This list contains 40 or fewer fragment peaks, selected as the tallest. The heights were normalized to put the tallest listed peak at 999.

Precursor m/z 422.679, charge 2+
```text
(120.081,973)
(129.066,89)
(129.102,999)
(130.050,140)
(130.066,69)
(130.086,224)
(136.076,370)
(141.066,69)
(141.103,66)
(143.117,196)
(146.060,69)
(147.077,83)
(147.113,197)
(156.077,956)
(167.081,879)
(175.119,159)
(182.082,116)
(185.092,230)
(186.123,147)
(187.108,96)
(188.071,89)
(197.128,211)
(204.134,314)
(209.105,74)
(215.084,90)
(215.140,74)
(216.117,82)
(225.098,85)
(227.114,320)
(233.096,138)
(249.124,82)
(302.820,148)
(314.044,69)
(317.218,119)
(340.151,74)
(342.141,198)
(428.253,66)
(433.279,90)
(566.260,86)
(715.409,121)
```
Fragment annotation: 156.08 y1, 209.11 y2-H2O, 227.11 y2, 233.10 a2, 342.14 y3, 566.26 y5-H2O
Call: EMEIDAH
Conf.: fairly confident
Molecular formula: C34H53N9O14S
Calculated monoisotopic mass: 843.3433 Da
Share of listed intensity explained: 20%
Backbone bonds with an ion: 3 of 6
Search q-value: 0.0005
Measured neutral mass: 843.343 Da

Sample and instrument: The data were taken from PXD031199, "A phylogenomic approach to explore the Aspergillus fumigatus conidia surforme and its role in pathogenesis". Conditions of this sample: material: conidial surface peptides (trypsin shaving); medium: potato dextrose agar. Digestion enzyme: trypsin. What were the spectra measured on? Q Exactive HF.